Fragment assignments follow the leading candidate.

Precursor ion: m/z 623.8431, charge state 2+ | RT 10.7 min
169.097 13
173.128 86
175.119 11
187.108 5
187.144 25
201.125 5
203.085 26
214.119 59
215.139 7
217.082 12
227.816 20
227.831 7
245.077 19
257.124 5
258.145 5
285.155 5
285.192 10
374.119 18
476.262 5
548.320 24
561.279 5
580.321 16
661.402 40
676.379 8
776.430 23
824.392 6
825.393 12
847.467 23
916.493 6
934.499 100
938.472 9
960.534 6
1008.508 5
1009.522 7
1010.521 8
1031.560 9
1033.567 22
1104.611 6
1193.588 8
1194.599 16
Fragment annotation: int. VS-18 = 169.10; y1 = 175.12; int. VS = 187.11; b3 = 214.12; int. AVS = 258.15; y4 = 548.32; y5 = 661.40; y6 = 776.43; y7 = 847.47; y8-18 = 916.49; y8 = 934.50; y9 = 1033.57; y10 = 1104.61
Proposed peptide: AAAVSADLPLYR
Est. probability: 99%
Calculated mass: 1245.6717 Da
Error: -0.1 ppm
Intensity explained: 48%
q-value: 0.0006
Precursor neutral mass: 1245.672 Da
Order not shown by the fragments: P9-Y11
Likely co-fragmented peptide: SIDEEVGQAIEDGYRKG [z=3] - b2 = 201.13; y5 = 580.32; y7 = 824.39; y9 = 1008.51; y11 = 1193.59

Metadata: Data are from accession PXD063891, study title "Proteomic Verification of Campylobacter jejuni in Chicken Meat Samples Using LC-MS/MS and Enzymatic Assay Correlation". Bacterial colonies isolated from retail chicken meat, screened with a chromogenic hippuricase assay for Campylobacter jejuni, were analysed by shotgun proteomics to verify species identity. Isolates with both positive and negative enzymatic results were included. The sample: material: bacterial colonies isolated from retail chicken meat; medium: selective agar, microaerobic, 37 °C; extract: whole-cell lysate, in-gel trypsin digest. The proteins were cleaved with trypsin. Instrument of acquisition: Orbitrap Exploris 240.